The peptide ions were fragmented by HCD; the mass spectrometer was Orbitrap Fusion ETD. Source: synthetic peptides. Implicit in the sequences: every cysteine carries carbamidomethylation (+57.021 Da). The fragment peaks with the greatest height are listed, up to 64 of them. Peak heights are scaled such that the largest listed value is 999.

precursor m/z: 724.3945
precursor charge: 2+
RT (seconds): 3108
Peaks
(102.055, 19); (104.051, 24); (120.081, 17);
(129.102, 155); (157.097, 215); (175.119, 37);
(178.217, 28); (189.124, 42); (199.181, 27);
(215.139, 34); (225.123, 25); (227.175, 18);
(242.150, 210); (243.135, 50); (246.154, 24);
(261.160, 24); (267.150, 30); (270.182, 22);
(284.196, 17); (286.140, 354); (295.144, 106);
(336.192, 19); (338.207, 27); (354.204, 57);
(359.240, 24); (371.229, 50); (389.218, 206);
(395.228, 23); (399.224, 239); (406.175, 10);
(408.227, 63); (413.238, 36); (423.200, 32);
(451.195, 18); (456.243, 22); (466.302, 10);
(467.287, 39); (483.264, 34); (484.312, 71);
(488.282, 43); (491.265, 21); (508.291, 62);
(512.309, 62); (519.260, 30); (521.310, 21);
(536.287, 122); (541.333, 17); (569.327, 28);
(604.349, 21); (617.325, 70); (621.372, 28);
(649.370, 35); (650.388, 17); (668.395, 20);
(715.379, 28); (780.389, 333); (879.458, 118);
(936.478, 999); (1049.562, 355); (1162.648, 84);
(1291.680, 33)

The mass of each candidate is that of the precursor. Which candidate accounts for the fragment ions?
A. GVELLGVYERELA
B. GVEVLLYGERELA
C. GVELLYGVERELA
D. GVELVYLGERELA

Candidate A: GVELLGVYERELA. Count the b and y ions that match: 14 for A, 6 for B, 10 for C and 8 for D.

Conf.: almost certain, 99%
Ion assignments:
* 102.06 = imm(E)
* 129.10 = a2
* 157.10 = b2
* 199.18 = int. LL-CO
* 215.14 = int. EL-CO
* 225.12 = int. EL-H2O
* 227.18 = int. LL
* 243.14 = int. EL
* 270.18 = int. LGV
* 284.20 = int. LLG
* 286.14 = b3
* 371.23 = a4
* 399.22 = b4
* 413.24 = int. ELLG
* 484.31 = a5
* 488.28 = y4
* 512.31 = b5
* 541.33 = a6
* 569.33 = b6
* 617.33 = y5
* 650.39 = b7-H2O
* 668.40 = b7
* 780.39 = y6
* 879.46 = y7
* 936.48 = y8
* 1049.56 = y9
* 1162.65 = y10
* 1291.68 = y11